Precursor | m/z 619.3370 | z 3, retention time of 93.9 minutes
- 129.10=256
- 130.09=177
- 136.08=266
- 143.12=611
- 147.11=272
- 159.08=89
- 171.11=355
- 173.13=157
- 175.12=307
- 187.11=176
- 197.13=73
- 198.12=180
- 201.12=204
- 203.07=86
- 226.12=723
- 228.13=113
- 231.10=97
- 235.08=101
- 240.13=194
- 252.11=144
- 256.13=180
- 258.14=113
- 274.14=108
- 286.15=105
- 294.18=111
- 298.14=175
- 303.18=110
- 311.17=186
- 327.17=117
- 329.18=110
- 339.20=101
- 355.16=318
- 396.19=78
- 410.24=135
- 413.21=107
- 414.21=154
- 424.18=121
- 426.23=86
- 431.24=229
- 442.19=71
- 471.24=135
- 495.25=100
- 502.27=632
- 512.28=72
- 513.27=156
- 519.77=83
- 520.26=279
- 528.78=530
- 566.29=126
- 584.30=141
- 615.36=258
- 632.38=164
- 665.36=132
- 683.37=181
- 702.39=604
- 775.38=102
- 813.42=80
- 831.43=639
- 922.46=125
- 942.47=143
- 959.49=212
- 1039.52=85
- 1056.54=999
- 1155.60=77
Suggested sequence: AVGTVSSVVPQESLAQQR, firm, 99%
Modified residues: none
Molecular formula: C78H134N24O28
Theoretical neutral mass: 1854.9799 Da
Bond coverage: 13 of 17
Protein match: GTP-binding protein cgp-1 (cgp-1, Q18905)
Residues: 544-561
Matched peaks: a2 (143.12), internal GT (159.08), b2 (171.11), internal TV-CO (173.13), y1 (175.12), internal VS (187.11), internal VP (197.13), internal PQ-CO (198.12), internal TV (201.12), internal PQ (226.12), b3 (228.13), internal VGT-H2O (240.13), internal VSS-H2O (256.13), internal VGT (258.14), internal VSS (274.14), y2-NH3 (286.15), y2 (303.18), b4-H2O (311.17), b4 (329.18), internal PQE (355.16), b5-H2O (410.24), y3-NH3 (414.21), y3 (431.24), internal PQES (442.19), y8-H2O^2 (471.24), y4 (502.27), y9-H2O^2 (519.77), y9-NH3^2 (520.26), y9^2 (528.78), b7-H2O (584.30), y5 (615.36), b8-H2O (683.37), y6 (702.39), y7-H2O (813.42), y7 (831.43), y8-NH3 (942.47), y8 (959.49), y9-NH3 (1039.52), y9 (1056.54), y10 (1155.60)

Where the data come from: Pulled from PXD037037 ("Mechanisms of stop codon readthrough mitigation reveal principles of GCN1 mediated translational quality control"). Species listed for the study: Caenorhabditis elegans and Homo sapiens. Enzyme: trypsin. Instrument used: Q Exactive HF. Fragmentation used: HCD.